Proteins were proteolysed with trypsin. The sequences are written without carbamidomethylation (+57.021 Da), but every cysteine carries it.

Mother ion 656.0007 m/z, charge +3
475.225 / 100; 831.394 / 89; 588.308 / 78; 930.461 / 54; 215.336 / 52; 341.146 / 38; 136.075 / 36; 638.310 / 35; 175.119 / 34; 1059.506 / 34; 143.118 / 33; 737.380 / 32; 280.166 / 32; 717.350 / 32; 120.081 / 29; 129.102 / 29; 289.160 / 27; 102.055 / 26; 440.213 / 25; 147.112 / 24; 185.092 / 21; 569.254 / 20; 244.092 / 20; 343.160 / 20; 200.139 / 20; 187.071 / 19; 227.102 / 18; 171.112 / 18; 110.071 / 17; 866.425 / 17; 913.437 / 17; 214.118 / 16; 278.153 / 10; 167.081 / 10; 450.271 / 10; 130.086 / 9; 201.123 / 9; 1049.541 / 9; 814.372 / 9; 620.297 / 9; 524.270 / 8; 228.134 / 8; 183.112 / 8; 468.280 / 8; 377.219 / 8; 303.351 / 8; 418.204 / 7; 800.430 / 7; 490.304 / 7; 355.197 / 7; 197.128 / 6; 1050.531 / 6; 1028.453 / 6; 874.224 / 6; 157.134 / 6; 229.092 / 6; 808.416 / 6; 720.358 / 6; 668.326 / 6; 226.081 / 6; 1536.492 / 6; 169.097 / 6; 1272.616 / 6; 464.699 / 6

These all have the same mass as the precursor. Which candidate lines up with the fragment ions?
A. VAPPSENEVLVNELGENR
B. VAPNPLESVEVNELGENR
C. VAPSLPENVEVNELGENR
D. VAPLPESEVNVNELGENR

C = VAPSLPENVEVNELGENR.

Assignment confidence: confident
Peak assignments: [(102.055, "imm E"), (143.118, "a2"), (167.081, "int. PS-H2O"), (169.097, "int. AP"), (171.112, "b2"), (175.119, "y1"), (183.112, "int. SL-H2O"), (185.092, "int. PS"), (187.071, "int. GE"), (201.123, "int. SL"), (214.118, "int. NV"), (226.081, "int. EN-H2O"), (227.102, "int. PE"), (244.092, "int. EN"), (289.160, "y2"), (341.146, "int. PEN"), (343.160, "int. ENV"), (355.197, "b4"), (418.204, "y3"), (440.213, "int. PENV"), (450.271, "b5-H2O"), (468.280, "b5"), (475.225, "y4"), (524.270, "int. PSLPE"), (569.254, "int. PENVE"), (588.308, "y5"), (638.310, "int. PSLPEN"), (668.326, "int. PENVEV"), (717.350, "y6"), (808.416, "b8"), (814.372, "y7-NH3"), (831.394, "y7"), (913.437, "y8-NH3"), (930.461, "y8"), (1059.506, "y9"), (1272.616, "y11")]